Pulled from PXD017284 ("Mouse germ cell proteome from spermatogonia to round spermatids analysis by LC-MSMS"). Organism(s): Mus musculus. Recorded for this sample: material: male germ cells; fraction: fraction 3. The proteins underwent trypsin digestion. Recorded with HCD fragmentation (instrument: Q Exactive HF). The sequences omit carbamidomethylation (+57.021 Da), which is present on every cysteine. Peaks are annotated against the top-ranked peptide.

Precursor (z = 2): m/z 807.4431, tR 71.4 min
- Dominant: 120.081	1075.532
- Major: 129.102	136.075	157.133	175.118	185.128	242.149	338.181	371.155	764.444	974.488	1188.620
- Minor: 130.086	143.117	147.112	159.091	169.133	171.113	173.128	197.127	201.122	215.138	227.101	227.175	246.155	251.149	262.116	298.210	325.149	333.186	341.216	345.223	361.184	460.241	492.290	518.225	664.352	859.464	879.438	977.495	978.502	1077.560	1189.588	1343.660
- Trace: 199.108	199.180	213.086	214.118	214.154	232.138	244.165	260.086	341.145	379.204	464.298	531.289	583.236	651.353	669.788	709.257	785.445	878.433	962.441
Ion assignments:
ion	m/z
y1 +R	175.118
y2 +A	246.155
y3 +V	345.223
y5 +AD	531.289
y8 +SQI	859.464
y9 +D	974.488
y10 +T	1075.532
y11 +L	1188.620
b2 +AL	185.128
b3 +L	298.210
a2	157.133
Interpretation: ALLQLTDSQIADVAR (confidence 0.99)
Modified residues: none
Monoisotopic mass: 1612.8784 Da
Precursor error: -4.2 ppm
Share of listed intensity explained: 27%
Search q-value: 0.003
Organism: Mus musculus
Neutral mass: 1612.872 Da
Order not shown by the fragments: A1-L2, S8-I10, A11-D12